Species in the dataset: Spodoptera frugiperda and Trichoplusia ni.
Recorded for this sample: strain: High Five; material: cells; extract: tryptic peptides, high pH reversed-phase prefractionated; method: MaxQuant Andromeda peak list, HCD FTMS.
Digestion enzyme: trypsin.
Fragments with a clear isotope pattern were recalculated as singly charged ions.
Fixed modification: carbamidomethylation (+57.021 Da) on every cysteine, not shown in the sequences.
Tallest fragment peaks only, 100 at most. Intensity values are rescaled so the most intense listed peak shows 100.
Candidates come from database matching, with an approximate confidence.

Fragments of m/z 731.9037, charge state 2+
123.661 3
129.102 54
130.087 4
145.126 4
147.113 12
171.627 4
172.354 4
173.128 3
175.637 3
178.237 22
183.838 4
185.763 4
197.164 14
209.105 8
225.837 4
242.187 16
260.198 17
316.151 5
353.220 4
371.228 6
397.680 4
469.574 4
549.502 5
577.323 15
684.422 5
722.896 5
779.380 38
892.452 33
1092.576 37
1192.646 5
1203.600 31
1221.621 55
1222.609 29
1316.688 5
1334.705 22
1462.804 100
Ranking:
#1 KIESLLSDSTELK [almost certain]
Elemental formula: C63H111N15O24
Precursor mass error: +0.1 ppm
Explained intensity: 79%
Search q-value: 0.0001
Residues whose order the peaks leave open: S4-L5, S7-D8, S9-E11
What each peak is:
147.113: y1
260.198: y2
577.323: y5
779.380: y7
892.452: y8
1092.576: y10
1221.621: y11
1334.705: y12
242.187: b2
371.228: b3
684.422: b6
1203.600: b11
1316.688: b12
129.102: y1-H2O
130.087: y1-NH3
353.220: b3-H2O
722.896: prec-H2O++
1462.804: prec
316.151: internal-LSD